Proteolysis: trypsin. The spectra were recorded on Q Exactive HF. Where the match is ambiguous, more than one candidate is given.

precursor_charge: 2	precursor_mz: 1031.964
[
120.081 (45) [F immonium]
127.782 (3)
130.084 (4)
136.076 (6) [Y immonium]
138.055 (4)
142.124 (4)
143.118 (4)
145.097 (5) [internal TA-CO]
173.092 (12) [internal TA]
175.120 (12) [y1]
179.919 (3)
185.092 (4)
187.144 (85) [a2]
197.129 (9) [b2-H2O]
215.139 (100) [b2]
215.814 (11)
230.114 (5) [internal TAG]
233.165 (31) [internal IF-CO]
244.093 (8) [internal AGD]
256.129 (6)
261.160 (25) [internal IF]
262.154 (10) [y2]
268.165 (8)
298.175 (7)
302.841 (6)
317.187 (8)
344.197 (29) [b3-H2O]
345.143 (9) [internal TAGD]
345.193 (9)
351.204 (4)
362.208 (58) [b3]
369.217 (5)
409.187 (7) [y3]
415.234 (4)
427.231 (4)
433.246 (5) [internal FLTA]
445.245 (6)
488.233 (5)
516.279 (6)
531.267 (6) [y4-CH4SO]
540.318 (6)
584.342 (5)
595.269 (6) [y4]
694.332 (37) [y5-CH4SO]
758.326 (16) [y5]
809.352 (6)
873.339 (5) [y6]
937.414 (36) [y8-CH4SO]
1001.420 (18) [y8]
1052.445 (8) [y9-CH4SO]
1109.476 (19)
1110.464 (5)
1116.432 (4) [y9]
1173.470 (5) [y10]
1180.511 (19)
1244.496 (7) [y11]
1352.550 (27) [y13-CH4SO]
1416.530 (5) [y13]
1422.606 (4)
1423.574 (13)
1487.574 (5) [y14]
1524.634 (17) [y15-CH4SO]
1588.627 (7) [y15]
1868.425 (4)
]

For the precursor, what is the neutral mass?
Using (m/z − 1.00728) × 2, the mass is 2061.913 Da.

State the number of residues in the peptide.
Length: 19 residues.

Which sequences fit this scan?
  TIFLTAGDAGN(+0.98)GADYWM(+15.99)SR	99%

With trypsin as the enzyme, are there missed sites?
No, none.